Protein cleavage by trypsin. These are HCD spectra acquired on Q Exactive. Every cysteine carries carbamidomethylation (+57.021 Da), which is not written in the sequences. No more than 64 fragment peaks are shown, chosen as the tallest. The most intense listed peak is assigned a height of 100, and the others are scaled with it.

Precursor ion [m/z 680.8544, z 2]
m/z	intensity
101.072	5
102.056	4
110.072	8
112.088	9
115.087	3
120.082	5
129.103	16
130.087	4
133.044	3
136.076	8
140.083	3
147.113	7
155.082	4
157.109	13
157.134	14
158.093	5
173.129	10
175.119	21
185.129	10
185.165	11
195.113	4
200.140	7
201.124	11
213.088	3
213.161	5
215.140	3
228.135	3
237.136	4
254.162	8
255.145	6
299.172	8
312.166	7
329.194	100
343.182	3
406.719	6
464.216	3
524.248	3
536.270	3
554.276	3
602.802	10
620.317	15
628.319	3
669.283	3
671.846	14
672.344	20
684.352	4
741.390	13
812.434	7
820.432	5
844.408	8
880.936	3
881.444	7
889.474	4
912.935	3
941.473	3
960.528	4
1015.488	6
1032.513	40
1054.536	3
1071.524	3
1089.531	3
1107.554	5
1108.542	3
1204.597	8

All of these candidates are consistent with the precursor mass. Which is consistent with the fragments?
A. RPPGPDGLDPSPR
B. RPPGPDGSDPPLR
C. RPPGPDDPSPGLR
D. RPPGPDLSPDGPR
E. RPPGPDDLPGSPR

D
Matches (b and y ions) = 9 for A, 8 for B, 8 for C, 12 for D and 9 for E.

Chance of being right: 99%
Assignments:
175.119	y1
329.194	y3
741.390	y7
1107.554	y11
554.276	y11(2+)
1204.597	y12
602.802	y12(2+)
254.162	b2
620.317	b6
820.432	b8
1032.513	b10
1089.531	b11
157.109	y1-H2O
158.093	y1-NH3
255.145	y2-NH3
312.166	y3-NH3
524.248	y5-NH3
237.136	b2-NH3
1015.488	b10-NH3
1071.524	b11-H2O
536.270	b11-H2O(2+)
671.846	precursor-H2O(2+)
672.344	precursor-NH3(2+)
155.082	internal PG
173.129	internal LS-CO
195.113	internal PP
201.124	internal LS
213.088	internal PD
464.216	internal PPGPD
112.088	immonium R-NH3